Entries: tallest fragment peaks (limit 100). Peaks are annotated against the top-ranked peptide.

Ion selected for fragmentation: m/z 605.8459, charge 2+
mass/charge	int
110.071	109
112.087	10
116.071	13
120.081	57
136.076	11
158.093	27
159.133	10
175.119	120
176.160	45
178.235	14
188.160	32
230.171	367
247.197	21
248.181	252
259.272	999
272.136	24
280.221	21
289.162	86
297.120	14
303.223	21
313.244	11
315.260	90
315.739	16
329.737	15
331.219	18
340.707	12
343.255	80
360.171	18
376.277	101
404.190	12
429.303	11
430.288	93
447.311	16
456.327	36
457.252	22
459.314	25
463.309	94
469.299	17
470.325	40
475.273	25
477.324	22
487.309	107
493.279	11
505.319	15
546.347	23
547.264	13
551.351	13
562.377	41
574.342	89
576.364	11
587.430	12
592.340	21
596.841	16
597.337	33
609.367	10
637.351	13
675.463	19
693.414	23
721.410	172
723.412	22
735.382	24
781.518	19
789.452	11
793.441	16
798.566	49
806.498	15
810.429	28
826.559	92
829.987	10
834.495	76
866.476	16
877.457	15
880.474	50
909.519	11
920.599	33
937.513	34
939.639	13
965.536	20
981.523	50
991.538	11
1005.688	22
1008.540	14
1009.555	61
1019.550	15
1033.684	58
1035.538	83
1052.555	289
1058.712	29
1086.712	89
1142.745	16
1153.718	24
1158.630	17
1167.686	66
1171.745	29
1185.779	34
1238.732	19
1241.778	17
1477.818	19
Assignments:
175.119  y1
637.351  y5
793.441  y7
880.474  y8
331.219  b1
475.273  b3
574.342  b4
721.410  b5
834.495  b6
965.536  b7
158.093  y1-NH3
360.171  y3-NH3
303.223  a1
546.347  a4
693.414  a5
806.498  a6
596.841  precursor-H2O++
597.337  precursor-NH3++
112.087  Imm-R-NH3
120.081  Imm-F
230.171  whole tag
Sequences that fit:
#1 [TMT6plex]-TSGVFIMAR [0.99]
Mods: a TMT 6/10/11-plex tag on the N-terminus; Molecular formula: C51[13C]4H92N13[15N]O14S; Taxon: Bacillus subtilis; Measured neutral mass: 1209.677 Da; Stretches of unproven order: none

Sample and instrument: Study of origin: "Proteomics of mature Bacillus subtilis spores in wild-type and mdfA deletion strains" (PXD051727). The origin of the sample is Bacillus subtilis PY79. The sample: strain: PY79; material: mature spores; extract: high pH reversed-phase peptide fraction; fraction: 7. Digestion: trypsin. Acquisition instrument: Orbitrap Fusion.